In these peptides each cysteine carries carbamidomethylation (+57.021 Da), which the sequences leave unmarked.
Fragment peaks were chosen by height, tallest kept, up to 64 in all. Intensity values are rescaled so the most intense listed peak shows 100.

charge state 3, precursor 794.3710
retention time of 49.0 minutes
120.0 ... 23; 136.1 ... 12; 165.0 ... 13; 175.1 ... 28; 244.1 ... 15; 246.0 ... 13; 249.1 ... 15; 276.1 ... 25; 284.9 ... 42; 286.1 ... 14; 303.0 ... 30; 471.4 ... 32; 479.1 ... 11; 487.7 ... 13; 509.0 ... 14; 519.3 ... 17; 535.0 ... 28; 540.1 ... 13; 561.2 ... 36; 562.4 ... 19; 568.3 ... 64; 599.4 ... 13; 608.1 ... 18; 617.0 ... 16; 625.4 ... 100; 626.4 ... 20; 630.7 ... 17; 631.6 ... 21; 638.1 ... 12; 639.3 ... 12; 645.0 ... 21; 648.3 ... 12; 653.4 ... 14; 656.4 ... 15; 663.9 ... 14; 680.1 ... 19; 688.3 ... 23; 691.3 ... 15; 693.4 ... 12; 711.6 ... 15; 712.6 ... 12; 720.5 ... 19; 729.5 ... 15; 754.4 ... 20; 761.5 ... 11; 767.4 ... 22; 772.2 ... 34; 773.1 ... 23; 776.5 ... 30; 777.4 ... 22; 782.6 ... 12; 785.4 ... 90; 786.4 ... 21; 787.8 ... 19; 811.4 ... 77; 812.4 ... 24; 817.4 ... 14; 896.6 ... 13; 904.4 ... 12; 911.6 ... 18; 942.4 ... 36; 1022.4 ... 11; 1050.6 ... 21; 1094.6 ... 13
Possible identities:
1. IYQRPFGGMM(+15.99)QNMGEGPPAQR: favoured
2. IYQRPFGGM(+15.99)MQNMGEGPPAQR: outside chance
Localization is not certain.
Precursor neutral mass: 2380.091 Da
Matched peaks (first sequence): 120.0 (Imm-F), 136.1 (Imm-Y), 175.1 (y1), 249.1 (a2), 284.9 (y5^2+), 303.0 (y2), 471.4 (y4), 561.2 (b4), 568.3 (y5), 599.4 (b10^2+), 625.4 (y6), 626.4 (y6 M+1), 720.5 (b12^2+), 754.4 (y7), 811.4 (y8), 812.4 (y8 M+1), 942.4 (y9), 1050.6 (b9)

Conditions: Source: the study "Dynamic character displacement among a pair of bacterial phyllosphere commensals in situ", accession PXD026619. Species listed for the study: Rhizobium sp. Leaf68 and Sphingomonas sp. Leaf257. Two leaf commensal bacteria, Sphingomonas Leaf257 and Rhizobium Leaf68, were recovered from Arabidopsis phyllosphere after mono- or co-colonization and their proteomes compared. Growth on agar served as a reference to in planta conditions. The aim was to test whether co-occurrence shifts proteome allocation. Digestion was done with trypsin. Mass spectrometer Orbitrap Fusion, fragmentation HCD. MS2 resolution: low (0.5 m/z tolerance).